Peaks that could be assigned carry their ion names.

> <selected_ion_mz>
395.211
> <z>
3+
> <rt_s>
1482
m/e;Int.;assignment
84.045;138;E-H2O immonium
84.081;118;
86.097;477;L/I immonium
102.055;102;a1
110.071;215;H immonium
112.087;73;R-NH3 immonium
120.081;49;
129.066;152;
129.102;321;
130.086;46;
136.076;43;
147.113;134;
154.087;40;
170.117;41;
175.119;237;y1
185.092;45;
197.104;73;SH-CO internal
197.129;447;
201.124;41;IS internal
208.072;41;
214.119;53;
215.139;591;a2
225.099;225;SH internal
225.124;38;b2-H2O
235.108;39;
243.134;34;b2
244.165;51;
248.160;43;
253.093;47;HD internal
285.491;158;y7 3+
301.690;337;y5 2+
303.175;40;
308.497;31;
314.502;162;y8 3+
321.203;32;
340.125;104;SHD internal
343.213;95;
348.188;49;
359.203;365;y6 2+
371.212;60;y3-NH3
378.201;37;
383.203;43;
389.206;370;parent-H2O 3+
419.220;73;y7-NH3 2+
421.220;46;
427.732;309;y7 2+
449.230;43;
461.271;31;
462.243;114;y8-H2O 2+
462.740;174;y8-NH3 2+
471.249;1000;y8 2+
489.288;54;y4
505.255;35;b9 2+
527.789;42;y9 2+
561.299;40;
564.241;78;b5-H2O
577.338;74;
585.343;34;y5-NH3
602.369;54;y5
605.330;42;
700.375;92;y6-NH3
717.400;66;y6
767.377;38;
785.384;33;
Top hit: EISHDLTGRR
Confidence: near certain
Modifications: none
Chemical formula: C48H82N18O17
Monoisotopic mass: 1182.6105 Da
Bond coverage: 7 of 9
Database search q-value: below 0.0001
Source protein: Pup--protein ligase (pafA, A0A9R0NZE2)
Protein positions: 254-263
Taxon: Amycolatopsis mediterranei

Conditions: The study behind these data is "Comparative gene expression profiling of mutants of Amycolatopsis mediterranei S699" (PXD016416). The sample was prepared from Amycolatopsis mediterranei S699. Experimental condition: material: cells. The peptides come from proteins digested with trypsin. Spectra were acquired on Q Exactive.